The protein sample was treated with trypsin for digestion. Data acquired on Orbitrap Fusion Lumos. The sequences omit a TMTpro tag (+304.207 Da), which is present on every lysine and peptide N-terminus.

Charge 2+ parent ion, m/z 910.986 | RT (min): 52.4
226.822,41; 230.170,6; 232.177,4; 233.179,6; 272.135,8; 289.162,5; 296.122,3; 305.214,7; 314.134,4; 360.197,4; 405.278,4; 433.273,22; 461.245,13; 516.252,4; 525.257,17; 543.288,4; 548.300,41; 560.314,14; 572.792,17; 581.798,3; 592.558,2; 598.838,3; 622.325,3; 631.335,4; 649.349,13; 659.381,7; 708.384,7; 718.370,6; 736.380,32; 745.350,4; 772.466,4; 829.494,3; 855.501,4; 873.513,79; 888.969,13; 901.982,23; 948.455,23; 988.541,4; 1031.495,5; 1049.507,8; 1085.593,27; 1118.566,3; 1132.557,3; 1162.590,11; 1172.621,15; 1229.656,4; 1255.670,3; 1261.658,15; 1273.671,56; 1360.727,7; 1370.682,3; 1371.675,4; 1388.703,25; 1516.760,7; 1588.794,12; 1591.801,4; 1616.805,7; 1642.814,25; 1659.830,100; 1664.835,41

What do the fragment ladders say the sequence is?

Precursor: m/z 910.986; charge: 2+; neutral mass: 1819.957 Da.

y ladder as read from the C-terminus, with water plus a proton (19.018) as the base:
y2 289.162: +270.144 = a gap that may be N + R (this step gives no order)
y3 360.197: +71.035 = A
y4 461.245: +101.048 = T
y5 560.314: +99.069 = V
y6 659.381: +99.067 = V
y7 772.466: +113.085 = L/I
y8 873.513: +101.047 = T
y9 988.541: +115.028 = D
y10 1085.593: +97.052 = P
y11 1172.621: +87.028 = S
y12 1273.671: +101.050 = T
y13 1388.703: +115.032 = D
Remaining mass between the last y ion and MH+: 432.26 = Q with the terminal +304.21

b series, N-terminal end first, starting from the mass of a proton (1.007):
b1 433.273: +432.266 = Q with the terminal +304.21
b2 548.300: +115.027 = D
b3 649.349: +101.049 = T
b4 736.380: +87.031 = S
b6 948.455: +212.075 = a gap that may be D + P (this step gives no order)
b7 1049.507: +101.052 = T
b8 1162.590: +113.083 = L/I
b9 1261.658: +99.068 = V
b10 1360.727: +99.069 = V

What the steps support is QDTSPDTLVVTA[270.144 Da]; they leave the rest open. Leu and Ile weigh the same, so both are written L.

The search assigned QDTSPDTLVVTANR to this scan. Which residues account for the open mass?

Gap 270.144 -> NR (270.144)
Peptide mass: 1819.960 Da (calculated).

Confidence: confident
Annotation: 272.135 -> y2-NH3, 289.162 -> y2, 296.122 -> internal PDT-H2O, 305.214 -> intact tag, 314.134 -> internal PDT, 360.197 -> y3, 405.278 -> a1, 433.273 -> b1, 461.245 -> y4, 543.288 -> y5-NH3, 548.300 -> b2, 560.314 -> y5, 631.335 -> b3-H2O, 649.349 -> b3, 659.381 -> y6, 708.384 -> a4, 718.370 -> b4-H2O, 736.380 -> b4, 772.466 -> y7, 855.501 -> y8-H2O, 873.513 -> y8, 901.982 -> prec-H2O²⁺, 948.455 -> b6, 988.541 -> y9, 1031.495 -> b7-H2O, 1049.507 -> b7, 1085.593 -> y10, 1162.590 -> b8, 1172.621 -> y11, 1255.670 -> y12-H2O, 1261.658 -> b9, 1273.671 -> y12, 1360.727 -> b10, 1370.682 -> y13-H2O, 1371.675 -> y13-NH3, 1388.703 -> y13